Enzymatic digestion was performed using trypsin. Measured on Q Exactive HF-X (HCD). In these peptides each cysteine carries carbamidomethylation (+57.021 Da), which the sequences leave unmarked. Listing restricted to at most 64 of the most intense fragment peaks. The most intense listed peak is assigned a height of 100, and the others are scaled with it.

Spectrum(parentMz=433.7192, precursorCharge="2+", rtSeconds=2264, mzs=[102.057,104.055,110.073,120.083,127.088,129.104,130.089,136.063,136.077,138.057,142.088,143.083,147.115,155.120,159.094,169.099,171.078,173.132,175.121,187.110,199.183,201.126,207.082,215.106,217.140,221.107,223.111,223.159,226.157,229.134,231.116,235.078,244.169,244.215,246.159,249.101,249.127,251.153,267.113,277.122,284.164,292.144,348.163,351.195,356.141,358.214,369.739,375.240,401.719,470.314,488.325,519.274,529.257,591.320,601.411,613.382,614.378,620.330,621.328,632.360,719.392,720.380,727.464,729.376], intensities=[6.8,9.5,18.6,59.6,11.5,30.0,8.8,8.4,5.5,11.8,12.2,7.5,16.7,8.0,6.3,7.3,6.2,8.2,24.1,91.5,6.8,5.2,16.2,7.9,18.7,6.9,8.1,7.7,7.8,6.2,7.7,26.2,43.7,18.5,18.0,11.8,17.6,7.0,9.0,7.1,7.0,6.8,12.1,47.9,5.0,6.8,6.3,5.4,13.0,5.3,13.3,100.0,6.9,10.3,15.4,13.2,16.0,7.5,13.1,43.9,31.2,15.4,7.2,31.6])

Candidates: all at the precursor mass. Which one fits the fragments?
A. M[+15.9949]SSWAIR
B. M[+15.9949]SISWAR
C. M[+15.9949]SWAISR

B fits best.

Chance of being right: 99%
Peak annotations:
y1	175.121
y2	246.159
y4	519.274
y5	632.360
y6	719.392
b2	235.078
b3	348.163
y2-NH3	229.134
y6-H2O(2+)	351.195
b2-CH4SO	171.078
b3-CH4SO	284.164
a2	207.082
parent-CH4SO(2+)	401.719
M immonium	104.055
W immonium	159.094